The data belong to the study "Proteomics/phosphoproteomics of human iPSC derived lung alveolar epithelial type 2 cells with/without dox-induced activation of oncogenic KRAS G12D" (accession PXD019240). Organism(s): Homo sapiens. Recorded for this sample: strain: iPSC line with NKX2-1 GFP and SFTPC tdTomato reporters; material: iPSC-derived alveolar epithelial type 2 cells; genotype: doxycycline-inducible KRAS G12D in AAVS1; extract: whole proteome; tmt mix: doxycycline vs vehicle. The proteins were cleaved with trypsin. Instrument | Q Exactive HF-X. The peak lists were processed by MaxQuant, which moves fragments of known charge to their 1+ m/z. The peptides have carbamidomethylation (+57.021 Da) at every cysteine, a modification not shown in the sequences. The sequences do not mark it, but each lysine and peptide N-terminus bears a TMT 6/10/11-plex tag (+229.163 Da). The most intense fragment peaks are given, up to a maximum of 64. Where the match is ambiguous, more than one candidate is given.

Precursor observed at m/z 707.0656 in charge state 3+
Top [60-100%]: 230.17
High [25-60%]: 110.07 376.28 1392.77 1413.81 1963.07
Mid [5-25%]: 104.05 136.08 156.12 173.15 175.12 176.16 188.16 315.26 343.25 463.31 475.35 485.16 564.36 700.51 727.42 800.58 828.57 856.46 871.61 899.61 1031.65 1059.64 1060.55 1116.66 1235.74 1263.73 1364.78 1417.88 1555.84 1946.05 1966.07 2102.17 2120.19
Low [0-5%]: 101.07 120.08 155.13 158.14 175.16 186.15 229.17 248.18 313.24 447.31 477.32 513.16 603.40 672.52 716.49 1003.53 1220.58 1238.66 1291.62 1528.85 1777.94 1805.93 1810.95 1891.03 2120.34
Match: LKQACGFEYTSK [very strong, 99%]
Modified residues: only the fixed ones
Elemental formula: C87[13C]12H158N19[15N]3O26S
Theoretical neutral mass: 2118.1752 Da
Bond coverage: 11 of 11
Protein match: Cullin-1 (CUL1, Q13616)
Residues: 492-503
Taxon: Homo sapiens
Residues whose order the peaks leave open: none
Matched peaks:
cleaved tag	230.17
y(1)	376.28
b(8)	1392.77
a(7)	1235.74
b(6)	1116.66
y(3)	564.36
y(2)	463.31
b(3)	828.57
y(4)	727.42
a(5)	1031.65
b(7)	1263.73
b(5)	1059.64
a(8)	1364.78
b(4)	899.61
y(5)	856.46
a(3)	800.58
imm. Y	136.08
a(4)	871.61
b(9)	1555.84
b(2)	700.51
b(1)	343.25
a(1)	315.26
y(7)	1060.55
imm. F	120.08
a(2)	672.52
y(6)	1003.53
y(8)	1220.58
imm. Q	101.07
y(9)	1291.62